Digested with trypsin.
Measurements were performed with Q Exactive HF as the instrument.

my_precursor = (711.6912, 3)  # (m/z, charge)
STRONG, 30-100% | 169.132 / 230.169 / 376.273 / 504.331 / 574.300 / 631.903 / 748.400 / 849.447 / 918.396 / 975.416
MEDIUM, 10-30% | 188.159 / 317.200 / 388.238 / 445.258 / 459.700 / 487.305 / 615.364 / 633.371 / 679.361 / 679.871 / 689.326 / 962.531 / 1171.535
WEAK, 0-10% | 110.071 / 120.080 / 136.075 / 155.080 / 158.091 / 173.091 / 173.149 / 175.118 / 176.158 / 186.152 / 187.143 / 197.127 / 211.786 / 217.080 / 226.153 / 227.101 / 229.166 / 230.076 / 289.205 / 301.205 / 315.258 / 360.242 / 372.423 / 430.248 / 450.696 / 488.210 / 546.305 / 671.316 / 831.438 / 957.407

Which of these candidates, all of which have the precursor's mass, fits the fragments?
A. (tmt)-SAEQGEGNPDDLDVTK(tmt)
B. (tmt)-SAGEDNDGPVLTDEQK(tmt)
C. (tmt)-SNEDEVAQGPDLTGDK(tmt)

B - (tmt)-SAGEDNDGPVLTDEQK(tmt).

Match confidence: high, 99%
Peak annotations:
mz,ion
155.080,int. GP
169.132,int. PV-28
197.127,int. PV
217.080,int. TD
230.076,int. DN
230.169,cleaved tag
289.205,a_1
317.200,b_1
360.242,a_2
376.273,y_1
388.238,b_2
445.258,b_3
487.305,y_2-17
504.331,y_2
546.305,a_4
574.300,b_4
615.364,y_3-18
633.371,y_3
671.316,b_5-18
689.326,b_5
748.400,y_4
831.438,y_5-18
849.447,y_5
918.396,b_7
957.407,b_8-18
962.531,y_6
975.416,b_8
1171.535,b_10